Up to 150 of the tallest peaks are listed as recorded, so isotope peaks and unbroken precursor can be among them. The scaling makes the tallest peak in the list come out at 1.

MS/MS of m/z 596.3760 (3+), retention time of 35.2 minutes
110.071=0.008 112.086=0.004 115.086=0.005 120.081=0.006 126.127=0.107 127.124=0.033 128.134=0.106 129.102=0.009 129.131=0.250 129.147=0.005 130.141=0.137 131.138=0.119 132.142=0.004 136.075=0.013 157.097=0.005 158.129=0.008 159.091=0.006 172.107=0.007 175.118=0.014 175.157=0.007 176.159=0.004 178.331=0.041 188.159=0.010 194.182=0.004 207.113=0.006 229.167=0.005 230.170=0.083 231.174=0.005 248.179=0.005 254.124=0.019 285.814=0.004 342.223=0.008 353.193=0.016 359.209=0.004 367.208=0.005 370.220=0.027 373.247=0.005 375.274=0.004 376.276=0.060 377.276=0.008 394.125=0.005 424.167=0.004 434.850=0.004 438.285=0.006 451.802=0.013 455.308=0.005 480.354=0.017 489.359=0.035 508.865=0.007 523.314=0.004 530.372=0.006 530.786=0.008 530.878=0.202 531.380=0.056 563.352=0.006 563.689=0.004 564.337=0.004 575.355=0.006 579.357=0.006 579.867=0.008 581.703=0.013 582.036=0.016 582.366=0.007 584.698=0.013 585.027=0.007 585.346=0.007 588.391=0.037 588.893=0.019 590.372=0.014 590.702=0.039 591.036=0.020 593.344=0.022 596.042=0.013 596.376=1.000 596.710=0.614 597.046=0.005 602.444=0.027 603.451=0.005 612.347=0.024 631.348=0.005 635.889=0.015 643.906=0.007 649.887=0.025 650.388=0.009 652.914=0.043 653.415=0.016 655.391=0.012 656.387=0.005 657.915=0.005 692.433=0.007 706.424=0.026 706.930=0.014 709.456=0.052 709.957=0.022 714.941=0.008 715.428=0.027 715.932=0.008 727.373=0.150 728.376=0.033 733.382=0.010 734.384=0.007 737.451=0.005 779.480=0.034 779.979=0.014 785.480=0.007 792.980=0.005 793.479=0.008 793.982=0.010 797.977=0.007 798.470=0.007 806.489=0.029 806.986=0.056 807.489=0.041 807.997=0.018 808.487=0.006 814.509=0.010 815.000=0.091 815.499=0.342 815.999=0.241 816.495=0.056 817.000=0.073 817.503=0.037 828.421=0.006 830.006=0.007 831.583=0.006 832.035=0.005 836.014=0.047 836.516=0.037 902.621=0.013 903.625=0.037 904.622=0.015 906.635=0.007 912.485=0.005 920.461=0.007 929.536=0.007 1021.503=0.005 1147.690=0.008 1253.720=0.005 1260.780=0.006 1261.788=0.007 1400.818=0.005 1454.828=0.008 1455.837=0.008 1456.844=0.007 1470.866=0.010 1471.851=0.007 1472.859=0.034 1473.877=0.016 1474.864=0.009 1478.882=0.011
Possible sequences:
* VGGRLEDTK[TMT6plex]LIK[TMT6plex] (0.99)
Modified residues: a TMT 6/10/11-plex tag on K9 and a TMT 6/10/11-plex tag on K12; Calculated monoisotopic mass: 1786.1082 Da; Precursor mass error: -1.1 ppm; Backbone bonds with an ion: 10 of 11; Source protein: T-complex protein 1 subunit epsilon (CCT5, P48643); Protein's organism: Homo sapiens; Order taken from the database: G3-R4
What each peak is:
R-NH3 immonium 112.086
reporter 126.127
reporter 127.124
reporter 128.134
reporter 129.131
reporter 130.141
reporter 131.138
reporter isotope 132.142
b2 157.097
intact tag 230.170
intact tag isotope 231.174
a4 342.223
b4-NH3 353.193
b4 370.220
y1 376.276
y1 isotope 377.276
y4++ 480.354
y2 489.359
y5++ 530.878
y5++ isotope 531.380
y11+++ 563.352
y11+++ isotope 563.689
y6++ 588.391
y6++ isotope 588.893
precursor-H2O+++ 590.372
precursor-NH3+++ 590.702
precursor-NH3+++ isotope 591.036
b9++ 593.344
precursor+++ 596.376
precursor+++ isotope 596.710
precursor+++ 2nd isotope 597.046
y3 602.444
y3 isotope 603.451
b6 612.347
y7-H2O++ 643.906
b10++ 649.887
b10++ isotope 650.388
y7++ 652.914
y7++ isotope 653.415
b11++ 706.424
b11++ isotope 706.930
y8++ 709.456
y8++ isotope 709.957
b7 727.373
b7 isotope 728.376
b8 828.421
y11-NH3++ 836.014
y11-NH3++ isotope 836.516

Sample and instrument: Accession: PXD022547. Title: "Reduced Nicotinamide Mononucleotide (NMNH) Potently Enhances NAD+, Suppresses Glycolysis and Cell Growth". The sample derives from Homo sapiens. Experimental condition: material: cultured cells. The peptides result from digestion with trypsin. Which instrument and fragmentation? Orbitrap Fusion Lumos and HCD.